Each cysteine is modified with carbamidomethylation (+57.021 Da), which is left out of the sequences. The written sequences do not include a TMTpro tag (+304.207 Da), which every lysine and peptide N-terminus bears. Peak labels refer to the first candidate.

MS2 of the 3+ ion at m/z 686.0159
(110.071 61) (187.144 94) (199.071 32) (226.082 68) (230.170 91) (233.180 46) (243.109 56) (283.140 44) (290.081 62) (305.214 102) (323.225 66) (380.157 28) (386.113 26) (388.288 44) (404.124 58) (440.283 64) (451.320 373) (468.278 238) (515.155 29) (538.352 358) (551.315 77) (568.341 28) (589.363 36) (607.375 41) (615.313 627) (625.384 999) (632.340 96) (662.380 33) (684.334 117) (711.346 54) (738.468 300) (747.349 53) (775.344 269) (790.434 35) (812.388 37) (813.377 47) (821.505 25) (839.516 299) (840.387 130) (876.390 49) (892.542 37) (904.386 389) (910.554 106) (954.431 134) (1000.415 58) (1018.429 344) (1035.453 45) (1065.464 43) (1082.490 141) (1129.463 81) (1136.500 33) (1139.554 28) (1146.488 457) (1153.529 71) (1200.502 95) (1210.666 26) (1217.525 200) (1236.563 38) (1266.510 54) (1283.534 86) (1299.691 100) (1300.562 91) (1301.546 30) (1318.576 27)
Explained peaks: 625.384 is y3, 615.313 is b2, 1146.488 is b6, 904.386 is b4, 451.320 is y1, 538.352 is y2, 1018.429 is b5, 738.468 is y4, 839.516 is y5, 775.344 is b3, 468.278 is b1, 1217.525 is b7, 1082.490 is b6-CH4SO, 954.431 is b5-CH4SO, 840.387 is b4-CH4SO, 910.554 is y6, 305.214 is intact tag, 1200.502 is b7-NH3, 1300.562 is b8-H2O, 1129.463 is b6-NH3, 551.315 is b2-CH4SO, 1153.529 is b7-CH4SO, 440.283 is a1, 290.081 is int. CE, 404.124 is int. CEN, 1000.415 is b5-H2O, 243.109 is int. NQ, 711.346 is b3-CH4SO, 747.349 is a3, 876.390 is a4, 607.375 is y3-H2O, 892.542 is y6-H2O, 1301.546 is b8-NH3, 1318.576 is b8, 386.113 is int. CEN-H2O, 821.505 is y5-H2O
Proposed sequence: YM[+15.9949]CENQATISSK - firm, 99%
Calculated monoisotopic mass: 2055.0262 Da
Precursor mass error: -0.2 ppm
Explained intensity: 81%
Backbone bonds with an ion: 11 of 11
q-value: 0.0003
Organism: Rattus norvegicus
Measured neutral mass: 2055.026 Da

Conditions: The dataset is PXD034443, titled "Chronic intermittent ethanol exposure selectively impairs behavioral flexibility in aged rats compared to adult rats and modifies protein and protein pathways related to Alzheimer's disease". Sample organism: Rattus norvegicus. Conditions of this sample: material: hippocampus; time: aged (70 weeks old at start); tmt mix: ethanol gavage and water gavage rats; fraction: 2. The digest was prepared with trypsin. Measured on Q Exactive HF.